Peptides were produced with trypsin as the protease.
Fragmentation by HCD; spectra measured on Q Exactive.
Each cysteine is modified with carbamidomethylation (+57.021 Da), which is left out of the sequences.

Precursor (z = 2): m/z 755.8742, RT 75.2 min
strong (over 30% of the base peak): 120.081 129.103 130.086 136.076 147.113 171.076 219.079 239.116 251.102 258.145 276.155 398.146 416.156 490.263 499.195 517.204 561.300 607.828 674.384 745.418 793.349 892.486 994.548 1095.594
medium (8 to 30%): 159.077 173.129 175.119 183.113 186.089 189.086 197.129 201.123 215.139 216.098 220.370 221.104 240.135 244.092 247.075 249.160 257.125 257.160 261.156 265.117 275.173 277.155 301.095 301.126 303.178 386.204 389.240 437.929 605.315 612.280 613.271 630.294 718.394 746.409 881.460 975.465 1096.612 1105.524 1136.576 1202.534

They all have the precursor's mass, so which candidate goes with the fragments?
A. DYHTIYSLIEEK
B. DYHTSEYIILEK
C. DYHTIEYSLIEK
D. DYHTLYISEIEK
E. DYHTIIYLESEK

D
The number of matched b and y ions is 10 for A, 7 for B, 9 for C, 12 for D and 9 for E.

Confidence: secure, 99%
Marked peaks:
129.103 → y1-H2O
130.086 → y1-NH3
136.076 → imm(Y)
147.113 → y1
173.129 → int. IS-CO
183.113 → int. IS-H2O
197.129 → int. TL-H2O
201.123 → int. IS
215.139 → int. TL
221.104 → int. HT-H2O
239.116 → int. HT
249.160 → int. LY-CO
251.102 → a2
258.145 → y2-H2O
276.155 → y2
277.155 → int. LY
389.240 → y3
398.146 → b3-H2O
416.156 → b3
499.195 → b4-H2O
517.204 → b4
605.315 → y5
607.828 → y10-H2O^2+
612.280 → b5-H2O
630.294 → b5
718.394 → y6
793.349 → b6
881.460 → y7
975.465 → b8-H2O
994.548 → y8
1095.594 → y9